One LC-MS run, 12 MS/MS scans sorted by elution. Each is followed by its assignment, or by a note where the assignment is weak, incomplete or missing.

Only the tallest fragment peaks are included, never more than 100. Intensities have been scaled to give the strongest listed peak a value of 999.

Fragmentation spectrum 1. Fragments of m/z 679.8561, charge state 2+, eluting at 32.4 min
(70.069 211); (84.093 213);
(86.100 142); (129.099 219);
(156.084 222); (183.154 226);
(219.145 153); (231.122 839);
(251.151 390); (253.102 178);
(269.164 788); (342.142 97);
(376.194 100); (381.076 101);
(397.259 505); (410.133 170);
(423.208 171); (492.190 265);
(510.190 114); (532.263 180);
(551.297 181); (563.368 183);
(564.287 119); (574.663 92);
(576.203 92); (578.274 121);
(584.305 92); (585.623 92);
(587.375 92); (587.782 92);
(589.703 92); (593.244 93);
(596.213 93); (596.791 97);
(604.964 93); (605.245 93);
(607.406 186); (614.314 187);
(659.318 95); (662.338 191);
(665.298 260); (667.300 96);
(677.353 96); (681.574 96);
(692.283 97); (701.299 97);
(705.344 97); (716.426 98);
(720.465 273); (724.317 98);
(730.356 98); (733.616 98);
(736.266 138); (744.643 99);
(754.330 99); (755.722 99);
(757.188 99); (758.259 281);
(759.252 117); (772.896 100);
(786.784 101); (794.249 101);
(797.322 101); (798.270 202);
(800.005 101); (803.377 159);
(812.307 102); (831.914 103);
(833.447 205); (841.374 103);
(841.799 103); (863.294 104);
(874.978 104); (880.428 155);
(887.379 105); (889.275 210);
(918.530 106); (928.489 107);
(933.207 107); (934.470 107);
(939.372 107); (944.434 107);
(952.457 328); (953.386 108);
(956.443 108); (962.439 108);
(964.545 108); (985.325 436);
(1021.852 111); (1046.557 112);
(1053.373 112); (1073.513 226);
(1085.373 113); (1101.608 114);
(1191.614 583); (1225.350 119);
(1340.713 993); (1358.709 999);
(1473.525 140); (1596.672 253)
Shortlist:
1) QEHDEPILKHL (confidence 0.90)
Molecular formula: C60H95N17O19; Error: -1.0 ppm; Explained intensity: 24%; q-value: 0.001; Residues whose order the peaks leave open: Q1-E2, P6-L8
Ion assignments:
269.164: y2
397.259: y3
720.465: y6
964.545: y8
1101.608: y9
551.297: y9^2
510.190: b4
962.439: b8
614.314: b10^2
251.151: y2-18
492.190: b4-18
944.434: b8-18
1073.513: b9-17
1358.709: precursor

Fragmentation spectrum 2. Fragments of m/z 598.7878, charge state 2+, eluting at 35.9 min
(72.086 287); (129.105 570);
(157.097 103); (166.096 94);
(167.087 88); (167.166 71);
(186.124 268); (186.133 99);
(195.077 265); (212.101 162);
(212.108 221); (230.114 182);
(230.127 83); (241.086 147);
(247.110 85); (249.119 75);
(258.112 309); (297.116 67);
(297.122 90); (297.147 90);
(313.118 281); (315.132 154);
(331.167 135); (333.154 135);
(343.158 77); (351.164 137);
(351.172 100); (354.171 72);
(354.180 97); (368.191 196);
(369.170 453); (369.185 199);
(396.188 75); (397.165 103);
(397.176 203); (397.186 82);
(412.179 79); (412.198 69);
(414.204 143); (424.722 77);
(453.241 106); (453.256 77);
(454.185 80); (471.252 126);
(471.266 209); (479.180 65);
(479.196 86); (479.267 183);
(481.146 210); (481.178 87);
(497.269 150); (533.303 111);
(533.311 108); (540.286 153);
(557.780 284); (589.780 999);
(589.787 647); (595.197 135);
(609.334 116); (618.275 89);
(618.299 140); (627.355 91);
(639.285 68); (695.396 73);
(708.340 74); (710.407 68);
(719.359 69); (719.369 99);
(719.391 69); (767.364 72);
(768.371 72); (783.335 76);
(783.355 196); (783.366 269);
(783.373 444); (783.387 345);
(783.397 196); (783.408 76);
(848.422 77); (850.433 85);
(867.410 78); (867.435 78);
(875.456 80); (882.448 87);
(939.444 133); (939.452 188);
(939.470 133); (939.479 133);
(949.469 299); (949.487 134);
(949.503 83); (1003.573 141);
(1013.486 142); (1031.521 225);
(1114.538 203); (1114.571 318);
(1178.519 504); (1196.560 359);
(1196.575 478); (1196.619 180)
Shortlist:
1) QEGVGEGKVM[+15.9949]F (confidence 0.99)
Molecular formula: C51H81N13O18S; Error: +5.6 ppm; Explained intensity: 28%; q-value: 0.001; Residues whose order the peaks leave open: Q1-E2, G5-G7, M10-F11
Ion assignments:
313.118: y2
412.198: y3
540.286: y4
783.373: y7
882.448: y8
939.452: y9
258.112: b2
315.132: b3
414.204: b4
533.311: y5-64
708.340: y6-18
241.086: b2-17
297.122: b3-18
396.188: b4-18
397.176: b4-17
454.185: b5-17
639.285: b7-18
767.364: b8-18
768.371: b8-17
867.410: b9-17
1013.486: b10-18
230.114: a2
589.780: precursor-18^2
1196.575: precursor

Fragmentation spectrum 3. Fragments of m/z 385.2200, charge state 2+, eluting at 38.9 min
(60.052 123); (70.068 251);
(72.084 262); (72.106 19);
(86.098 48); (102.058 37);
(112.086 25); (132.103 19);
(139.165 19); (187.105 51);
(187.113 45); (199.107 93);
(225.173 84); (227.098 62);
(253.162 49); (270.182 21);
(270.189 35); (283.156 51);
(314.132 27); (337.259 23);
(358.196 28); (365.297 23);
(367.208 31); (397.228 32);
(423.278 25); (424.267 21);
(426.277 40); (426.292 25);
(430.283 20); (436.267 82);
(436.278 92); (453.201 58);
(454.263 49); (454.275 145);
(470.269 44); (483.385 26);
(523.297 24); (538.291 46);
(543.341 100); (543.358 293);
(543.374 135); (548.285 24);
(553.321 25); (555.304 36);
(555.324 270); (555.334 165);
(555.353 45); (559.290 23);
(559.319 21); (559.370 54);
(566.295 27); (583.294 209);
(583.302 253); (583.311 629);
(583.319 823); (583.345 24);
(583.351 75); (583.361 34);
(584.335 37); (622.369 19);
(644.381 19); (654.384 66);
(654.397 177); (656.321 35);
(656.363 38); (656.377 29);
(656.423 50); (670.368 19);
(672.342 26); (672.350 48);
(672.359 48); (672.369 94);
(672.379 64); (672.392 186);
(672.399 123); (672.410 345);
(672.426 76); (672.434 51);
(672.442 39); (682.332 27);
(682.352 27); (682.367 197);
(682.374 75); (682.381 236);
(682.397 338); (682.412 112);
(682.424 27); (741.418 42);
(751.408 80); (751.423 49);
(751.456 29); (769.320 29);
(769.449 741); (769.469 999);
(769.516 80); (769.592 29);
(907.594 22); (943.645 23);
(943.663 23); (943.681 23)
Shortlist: none found

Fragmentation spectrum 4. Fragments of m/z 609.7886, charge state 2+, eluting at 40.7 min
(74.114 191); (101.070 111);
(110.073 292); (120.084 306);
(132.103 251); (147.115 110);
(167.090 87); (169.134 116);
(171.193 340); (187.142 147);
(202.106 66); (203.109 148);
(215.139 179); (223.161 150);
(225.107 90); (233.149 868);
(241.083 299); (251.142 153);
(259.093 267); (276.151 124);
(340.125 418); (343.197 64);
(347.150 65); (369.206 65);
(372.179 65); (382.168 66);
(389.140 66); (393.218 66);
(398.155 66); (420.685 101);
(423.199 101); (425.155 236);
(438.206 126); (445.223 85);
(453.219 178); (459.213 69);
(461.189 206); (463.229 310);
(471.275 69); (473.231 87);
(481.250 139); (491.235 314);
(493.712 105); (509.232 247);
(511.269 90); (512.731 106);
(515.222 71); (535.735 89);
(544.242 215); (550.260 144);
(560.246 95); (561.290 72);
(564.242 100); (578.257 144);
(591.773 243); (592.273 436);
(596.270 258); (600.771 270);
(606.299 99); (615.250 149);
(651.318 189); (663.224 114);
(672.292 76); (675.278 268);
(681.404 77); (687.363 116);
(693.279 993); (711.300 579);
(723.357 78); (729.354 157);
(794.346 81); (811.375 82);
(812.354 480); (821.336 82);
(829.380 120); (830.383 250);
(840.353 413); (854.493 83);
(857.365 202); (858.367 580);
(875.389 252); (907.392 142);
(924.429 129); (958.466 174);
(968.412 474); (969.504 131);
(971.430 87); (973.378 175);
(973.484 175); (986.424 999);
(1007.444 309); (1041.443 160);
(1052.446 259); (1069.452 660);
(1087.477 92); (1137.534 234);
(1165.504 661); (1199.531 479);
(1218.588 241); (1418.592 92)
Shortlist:
1) EEIHSDFQTL (confidence 0.99)
Molecular formula: C53H79N13O20; Error: +5.1 ppm; Explained intensity: 44%; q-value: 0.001; Residues whose order the peaks leave open: none
Ion assignments:
132.103: y1
233.149: y2
259.093: b2
372.179: b3
509.232: b4
596.270: b5
711.300: b6
858.367: b7
986.424: b8
493.712: b8^2
1087.477: b9
544.242: b9^2
215.139: y2-18
343.197: y3-18
829.380: y7-18
830.383: y7-17
241.083: b2-18
578.257: b5-18
693.279: b6-18
347.150: b6-18^2
840.353: b7-18
420.685: b7-18^2
968.412: b8-18
1069.452: b9-18
535.735: b9-17^2
340.125: internal HSD
101.070: imm(Q)
110.073: imm(H)

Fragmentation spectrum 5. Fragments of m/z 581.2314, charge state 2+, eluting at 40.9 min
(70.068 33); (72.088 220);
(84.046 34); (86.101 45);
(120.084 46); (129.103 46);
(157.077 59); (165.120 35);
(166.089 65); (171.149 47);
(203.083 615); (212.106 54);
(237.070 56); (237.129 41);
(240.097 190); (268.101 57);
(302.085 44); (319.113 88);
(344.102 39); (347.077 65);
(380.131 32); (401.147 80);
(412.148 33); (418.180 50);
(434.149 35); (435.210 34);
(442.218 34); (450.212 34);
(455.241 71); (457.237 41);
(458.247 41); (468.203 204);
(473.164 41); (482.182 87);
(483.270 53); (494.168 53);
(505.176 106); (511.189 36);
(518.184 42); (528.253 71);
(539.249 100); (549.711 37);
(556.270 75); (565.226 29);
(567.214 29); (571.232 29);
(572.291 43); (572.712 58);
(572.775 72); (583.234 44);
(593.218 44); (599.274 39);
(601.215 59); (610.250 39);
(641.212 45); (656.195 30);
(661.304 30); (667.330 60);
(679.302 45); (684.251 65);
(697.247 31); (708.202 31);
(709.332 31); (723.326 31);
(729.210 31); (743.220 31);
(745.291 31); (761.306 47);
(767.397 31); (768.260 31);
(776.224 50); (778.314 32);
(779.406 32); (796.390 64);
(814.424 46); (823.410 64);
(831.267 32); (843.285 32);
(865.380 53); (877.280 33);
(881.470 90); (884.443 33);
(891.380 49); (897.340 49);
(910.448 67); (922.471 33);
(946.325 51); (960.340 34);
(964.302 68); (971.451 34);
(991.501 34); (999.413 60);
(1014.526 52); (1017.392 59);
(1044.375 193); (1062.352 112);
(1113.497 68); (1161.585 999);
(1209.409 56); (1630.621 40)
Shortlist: unknown

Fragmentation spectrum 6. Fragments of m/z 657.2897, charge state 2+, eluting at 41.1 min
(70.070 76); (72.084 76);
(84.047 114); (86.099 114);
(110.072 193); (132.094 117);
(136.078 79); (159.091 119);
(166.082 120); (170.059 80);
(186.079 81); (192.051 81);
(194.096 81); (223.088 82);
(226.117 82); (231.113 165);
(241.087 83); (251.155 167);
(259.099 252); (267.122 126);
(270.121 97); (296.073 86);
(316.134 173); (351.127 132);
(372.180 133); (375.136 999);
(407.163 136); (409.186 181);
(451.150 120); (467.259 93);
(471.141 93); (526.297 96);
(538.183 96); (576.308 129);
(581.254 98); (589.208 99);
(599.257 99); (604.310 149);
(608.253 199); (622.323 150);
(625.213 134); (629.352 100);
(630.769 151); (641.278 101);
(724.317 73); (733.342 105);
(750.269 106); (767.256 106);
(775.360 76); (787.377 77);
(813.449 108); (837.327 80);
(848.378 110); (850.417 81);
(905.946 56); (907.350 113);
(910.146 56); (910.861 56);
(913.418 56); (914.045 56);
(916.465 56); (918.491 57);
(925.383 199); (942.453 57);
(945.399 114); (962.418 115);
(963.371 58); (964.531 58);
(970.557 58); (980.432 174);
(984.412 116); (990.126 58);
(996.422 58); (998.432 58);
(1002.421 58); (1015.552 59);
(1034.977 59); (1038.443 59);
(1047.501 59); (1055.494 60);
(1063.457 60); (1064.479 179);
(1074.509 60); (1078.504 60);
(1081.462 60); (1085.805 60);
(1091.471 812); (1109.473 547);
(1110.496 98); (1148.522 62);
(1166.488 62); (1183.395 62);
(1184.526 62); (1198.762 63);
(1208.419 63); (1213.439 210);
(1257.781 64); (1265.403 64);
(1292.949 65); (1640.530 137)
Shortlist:
1) EEIIHEDNEW (confidence 0.99)
Molecular formula: C57H80N14O22; Error: +5.8 ppm; Explained intensity: 29%; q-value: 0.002; Residues whose order the peaks leave open: I4-H5, E6-N8
Ion assignments:
1055.494: y8
1184.526: y9
372.180: b3
622.323: b5
980.432: b8
1109.473: b9
316.134: y2-18
925.383: y7-17
1038.443: y8-17
1166.488: y9-18
467.259: b4-18
604.310: b5-18
733.342: b6-18
848.378: b7-18
962.418: b8-18
1091.471: b9-18
86.099: imm(L/I)
110.072: imm(H)
159.091: imm(W)

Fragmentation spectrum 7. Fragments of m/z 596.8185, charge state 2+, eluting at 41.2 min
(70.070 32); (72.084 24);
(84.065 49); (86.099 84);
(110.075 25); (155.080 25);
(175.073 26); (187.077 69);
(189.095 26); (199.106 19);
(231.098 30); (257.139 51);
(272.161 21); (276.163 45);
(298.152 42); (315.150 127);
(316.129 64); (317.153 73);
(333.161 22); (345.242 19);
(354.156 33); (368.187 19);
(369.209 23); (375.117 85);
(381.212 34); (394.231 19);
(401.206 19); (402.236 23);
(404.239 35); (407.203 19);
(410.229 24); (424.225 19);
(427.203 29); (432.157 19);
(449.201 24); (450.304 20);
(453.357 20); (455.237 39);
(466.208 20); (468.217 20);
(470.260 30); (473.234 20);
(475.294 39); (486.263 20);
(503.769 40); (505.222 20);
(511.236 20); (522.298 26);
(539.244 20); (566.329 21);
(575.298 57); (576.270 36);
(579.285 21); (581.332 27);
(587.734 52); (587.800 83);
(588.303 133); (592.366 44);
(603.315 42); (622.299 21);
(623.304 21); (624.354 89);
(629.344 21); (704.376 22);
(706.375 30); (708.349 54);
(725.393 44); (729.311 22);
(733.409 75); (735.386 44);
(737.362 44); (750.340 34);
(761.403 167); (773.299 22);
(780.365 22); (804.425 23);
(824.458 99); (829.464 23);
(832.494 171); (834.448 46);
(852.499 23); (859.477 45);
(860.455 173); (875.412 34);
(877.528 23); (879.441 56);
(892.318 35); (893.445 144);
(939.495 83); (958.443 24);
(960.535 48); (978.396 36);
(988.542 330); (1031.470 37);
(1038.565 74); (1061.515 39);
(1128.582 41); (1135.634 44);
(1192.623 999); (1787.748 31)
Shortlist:
1) GPVDVRHVQW (confidence 0.99)
Molecular formula: C54H81N17O14; Error: +6.3 ppm; Explained intensity: 26%; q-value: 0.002; Residues whose order the peaks leave open: none
Ion assignments:
333.161: y2
725.393: y5
824.458: y6
939.495: y7
1038.565: y8
1135.634: y9
155.080: b2
624.354: b6
761.403: b7
381.212: b7^2
988.542: b9
315.150: y2-18
316.129: y2-17
708.349: y5-17
486.263: b9-17^2
588.303: precursor-17^2
72.084: imm(V)
110.075: imm(H)

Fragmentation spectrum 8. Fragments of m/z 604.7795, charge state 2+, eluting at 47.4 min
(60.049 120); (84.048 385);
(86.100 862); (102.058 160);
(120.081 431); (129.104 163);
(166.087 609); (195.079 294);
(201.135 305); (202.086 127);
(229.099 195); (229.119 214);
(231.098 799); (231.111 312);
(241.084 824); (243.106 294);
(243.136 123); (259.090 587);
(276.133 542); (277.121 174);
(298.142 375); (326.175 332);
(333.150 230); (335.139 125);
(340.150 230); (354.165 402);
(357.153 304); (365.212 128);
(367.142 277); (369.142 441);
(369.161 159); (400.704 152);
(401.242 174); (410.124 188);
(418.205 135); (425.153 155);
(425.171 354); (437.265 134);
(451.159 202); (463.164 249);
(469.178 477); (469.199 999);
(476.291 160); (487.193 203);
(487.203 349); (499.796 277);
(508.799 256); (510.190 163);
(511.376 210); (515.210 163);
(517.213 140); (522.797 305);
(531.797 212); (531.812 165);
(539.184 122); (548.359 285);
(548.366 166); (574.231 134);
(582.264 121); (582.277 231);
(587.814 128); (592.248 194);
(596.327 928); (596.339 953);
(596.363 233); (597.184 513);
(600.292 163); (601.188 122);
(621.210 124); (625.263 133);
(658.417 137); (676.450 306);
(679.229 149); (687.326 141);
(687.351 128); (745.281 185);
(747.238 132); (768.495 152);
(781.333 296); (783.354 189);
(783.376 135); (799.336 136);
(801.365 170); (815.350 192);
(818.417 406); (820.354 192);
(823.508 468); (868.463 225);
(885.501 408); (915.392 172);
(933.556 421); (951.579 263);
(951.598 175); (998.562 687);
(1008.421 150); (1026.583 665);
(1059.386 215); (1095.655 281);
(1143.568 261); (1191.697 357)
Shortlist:
1) EELDLSNNQF (confidence 0.99)
Molecular formula: C51H77N13O21; Error: +7.2 ppm; Explained intensity: 26%; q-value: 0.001; Residues whose order the peaks leave open: L3-D4
Ion assignments:
166.087: y1
259.090: b2
487.203: b4
600.292: b5
687.326: b6
801.365: b7
915.392: b8
276.133: y2-18
277.121: y2-17
592.248: y5-17
820.354: y7-17
241.084: b2-18
354.165: b3-18
469.199: b4-18
582.277: b5-18
783.354: b7-18
231.098: a2
357.153: internal NNQ
120.081: imm(F)

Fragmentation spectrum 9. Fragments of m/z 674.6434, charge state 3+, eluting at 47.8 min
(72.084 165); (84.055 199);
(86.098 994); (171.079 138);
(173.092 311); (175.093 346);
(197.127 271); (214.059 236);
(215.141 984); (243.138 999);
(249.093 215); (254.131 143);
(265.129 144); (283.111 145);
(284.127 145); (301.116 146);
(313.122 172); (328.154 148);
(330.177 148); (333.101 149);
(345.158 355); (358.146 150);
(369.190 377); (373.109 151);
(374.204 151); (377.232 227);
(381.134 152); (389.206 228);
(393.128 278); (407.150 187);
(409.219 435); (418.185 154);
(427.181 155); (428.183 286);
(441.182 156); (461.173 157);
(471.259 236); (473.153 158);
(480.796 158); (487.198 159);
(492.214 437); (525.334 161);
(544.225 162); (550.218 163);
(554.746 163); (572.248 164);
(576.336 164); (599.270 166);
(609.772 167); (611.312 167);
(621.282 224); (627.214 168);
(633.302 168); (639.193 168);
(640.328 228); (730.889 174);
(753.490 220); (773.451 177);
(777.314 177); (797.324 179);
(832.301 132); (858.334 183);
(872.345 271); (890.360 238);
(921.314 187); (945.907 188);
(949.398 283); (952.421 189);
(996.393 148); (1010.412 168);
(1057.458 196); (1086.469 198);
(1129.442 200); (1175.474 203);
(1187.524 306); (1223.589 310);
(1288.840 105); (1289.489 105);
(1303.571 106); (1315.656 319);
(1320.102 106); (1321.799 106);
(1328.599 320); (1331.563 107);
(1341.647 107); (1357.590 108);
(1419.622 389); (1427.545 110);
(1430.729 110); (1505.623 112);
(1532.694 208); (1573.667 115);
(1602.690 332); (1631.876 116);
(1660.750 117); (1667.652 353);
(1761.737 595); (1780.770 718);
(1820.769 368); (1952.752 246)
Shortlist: no reliable match

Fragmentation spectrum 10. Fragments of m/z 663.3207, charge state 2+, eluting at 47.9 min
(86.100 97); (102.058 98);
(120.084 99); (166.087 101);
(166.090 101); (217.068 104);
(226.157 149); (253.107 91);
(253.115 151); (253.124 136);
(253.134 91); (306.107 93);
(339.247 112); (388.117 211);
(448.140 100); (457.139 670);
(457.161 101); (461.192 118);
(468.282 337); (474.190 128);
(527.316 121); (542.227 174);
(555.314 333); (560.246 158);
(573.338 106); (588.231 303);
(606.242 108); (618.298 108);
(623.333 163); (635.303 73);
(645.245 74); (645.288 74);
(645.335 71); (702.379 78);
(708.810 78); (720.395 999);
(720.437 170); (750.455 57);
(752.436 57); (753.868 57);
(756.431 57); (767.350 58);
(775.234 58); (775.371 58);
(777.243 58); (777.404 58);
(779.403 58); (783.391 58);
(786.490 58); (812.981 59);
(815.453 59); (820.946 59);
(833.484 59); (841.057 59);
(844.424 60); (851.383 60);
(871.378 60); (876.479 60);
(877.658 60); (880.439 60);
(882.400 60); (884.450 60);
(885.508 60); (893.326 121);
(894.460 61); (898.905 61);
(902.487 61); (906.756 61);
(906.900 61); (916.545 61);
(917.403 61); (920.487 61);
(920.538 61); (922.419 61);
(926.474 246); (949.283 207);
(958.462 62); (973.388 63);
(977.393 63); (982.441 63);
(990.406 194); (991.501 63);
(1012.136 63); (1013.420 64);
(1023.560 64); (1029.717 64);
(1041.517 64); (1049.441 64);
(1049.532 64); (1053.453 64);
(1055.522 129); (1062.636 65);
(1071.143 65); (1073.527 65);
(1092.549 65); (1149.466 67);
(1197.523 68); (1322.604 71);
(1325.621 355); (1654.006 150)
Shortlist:
1) EEM[+15.9949]SLPKLESF (confidence 0.99)
Molecular formula: C58H92N12O21S; Error: +3.6 ppm; Explained intensity: 31%; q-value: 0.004; Residues whose order the peaks leave open: E1-S4, K7-E9
Ion assignments:
166.087: y1
253.115: y2
623.333: y5
720.395: y6
833.484: y7
606.242: b5
1073.527: b9
702.379: y6-18
815.453: y7-18
902.487: y8-18
1049.532: y9-18
388.117: b3-18
588.231: b5-18
926.474: b8-18
1055.522: b9-18
468.282: internal PKLE
555.314: internal PKLES

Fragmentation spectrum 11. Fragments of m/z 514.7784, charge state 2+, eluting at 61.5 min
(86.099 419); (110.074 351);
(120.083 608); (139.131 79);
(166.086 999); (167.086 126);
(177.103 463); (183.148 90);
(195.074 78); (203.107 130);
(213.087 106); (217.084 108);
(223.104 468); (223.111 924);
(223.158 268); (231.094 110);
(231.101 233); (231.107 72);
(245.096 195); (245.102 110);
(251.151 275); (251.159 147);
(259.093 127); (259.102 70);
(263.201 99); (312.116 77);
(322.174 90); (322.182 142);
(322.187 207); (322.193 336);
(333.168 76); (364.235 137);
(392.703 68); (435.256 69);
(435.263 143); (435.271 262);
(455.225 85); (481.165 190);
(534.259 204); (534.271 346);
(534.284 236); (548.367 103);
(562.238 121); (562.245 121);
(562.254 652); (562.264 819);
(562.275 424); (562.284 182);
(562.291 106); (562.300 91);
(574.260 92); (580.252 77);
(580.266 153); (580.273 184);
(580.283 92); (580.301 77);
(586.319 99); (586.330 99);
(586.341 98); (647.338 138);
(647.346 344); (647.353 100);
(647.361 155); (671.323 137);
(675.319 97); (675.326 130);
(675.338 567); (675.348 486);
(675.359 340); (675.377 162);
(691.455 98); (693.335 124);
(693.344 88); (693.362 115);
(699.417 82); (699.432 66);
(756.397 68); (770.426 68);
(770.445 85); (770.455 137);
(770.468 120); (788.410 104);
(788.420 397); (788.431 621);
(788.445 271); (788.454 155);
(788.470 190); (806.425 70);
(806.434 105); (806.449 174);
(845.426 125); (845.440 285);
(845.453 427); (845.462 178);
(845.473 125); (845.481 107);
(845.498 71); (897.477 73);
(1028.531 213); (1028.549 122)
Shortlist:
1) EEALHILGF (confidence 0.99)
Molecular formula: C48H73N11O14; Error: +8.2 ppm; Explained intensity: 36%; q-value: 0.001; Residues whose order the peaks leave open: none
Ion assignments:
166.086: y1
223.111: y2
586.330: y5
699.417: y6
770.455: y7
259.093: b2
580.273: b5
693.362: b6
806.434: b7
312.116: b3-18
562.264: b5-18
675.348: b6-18
788.431: b7-18
845.453: b8-18
231.101: a2
322.187: internal ALH
364.235: internal LHI
435.271: internal ALHI
86.099: imm(L/I)
110.074: imm(H)
120.083: imm(F)

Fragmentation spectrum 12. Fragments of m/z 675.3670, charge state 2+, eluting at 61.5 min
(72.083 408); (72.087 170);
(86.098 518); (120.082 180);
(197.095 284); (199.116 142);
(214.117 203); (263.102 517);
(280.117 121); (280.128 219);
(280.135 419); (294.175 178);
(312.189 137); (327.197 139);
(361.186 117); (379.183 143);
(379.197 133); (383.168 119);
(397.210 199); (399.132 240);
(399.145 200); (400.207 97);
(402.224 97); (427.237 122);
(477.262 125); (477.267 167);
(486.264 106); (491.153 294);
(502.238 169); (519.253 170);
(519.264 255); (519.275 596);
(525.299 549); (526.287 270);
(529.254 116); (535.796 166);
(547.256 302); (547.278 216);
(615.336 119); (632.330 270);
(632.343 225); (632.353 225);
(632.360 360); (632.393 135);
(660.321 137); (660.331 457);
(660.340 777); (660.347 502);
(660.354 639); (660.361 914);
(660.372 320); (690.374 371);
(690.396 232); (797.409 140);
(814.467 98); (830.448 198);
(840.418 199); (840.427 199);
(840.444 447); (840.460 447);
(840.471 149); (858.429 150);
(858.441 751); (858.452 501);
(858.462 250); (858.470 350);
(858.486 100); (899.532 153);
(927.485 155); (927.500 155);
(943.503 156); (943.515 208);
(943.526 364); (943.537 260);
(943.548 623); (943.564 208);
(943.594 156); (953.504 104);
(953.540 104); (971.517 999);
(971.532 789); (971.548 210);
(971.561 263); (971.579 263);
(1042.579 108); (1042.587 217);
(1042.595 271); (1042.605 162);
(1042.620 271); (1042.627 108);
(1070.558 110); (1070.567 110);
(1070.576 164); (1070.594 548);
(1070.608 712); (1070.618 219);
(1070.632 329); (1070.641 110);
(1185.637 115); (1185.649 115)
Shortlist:
1) RENFIPTIVNF (confidence 0.90)
Molecular formula: C63H96N16O17; Error: +4.1 ppm; Explained intensity: 30%; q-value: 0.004; Residues whose order the peaks leave open: R1-F4, P6-T7, N10-F11
Ion assignments:
280.128: y2
379.197: y3
690.374: y6
547.256: b4
660.347: b5
858.452: b7
971.532: b8
486.264: b8^2
1070.594: b9
535.796: b9^2
263.102: y2-17
361.186: y3-18
383.168: b3-17
529.254: b4-18
840.444: b7-18
953.504: b8-18
477.262: b8-18^2
519.264: a4
632.353: a5
830.448: a7
943.537: a8
1042.595: a9
312.189: internal IPT
525.299: internal PTIVN
72.083: imm(V)
86.098: imm(L/I)
120.082: imm(F)

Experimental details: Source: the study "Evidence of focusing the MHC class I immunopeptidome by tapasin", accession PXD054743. The sample derives from Homo sapiens. The study asks whether the peptide-editing chaperone tapasin focuses the MHC class I peptide repertoire toward high-affinity ligands. MHC class I peptides were eluted from 721.220 cells engineered to express tapasin and one of three closely related allomorphs: HLA-B*44:02 (tapasin dependent), HLA-B*44:05 (tapasin independent) or HLA-B*44:05 W147A (tapasin dependent). The peptides of each line were fractionated into pools and analysed by mass spectrometry. Experimental condition: strain: LCL 721.220; material: B-lymphoblast cell line; genotype: HLA-B*44:05 with tapasin; extract: MHC class I immunoaffinity purified peptides, acid eluted; fraction: 6. The peptides under study were measured in the absence of a protease digestion step. Instrument used: TripleTOF 5600.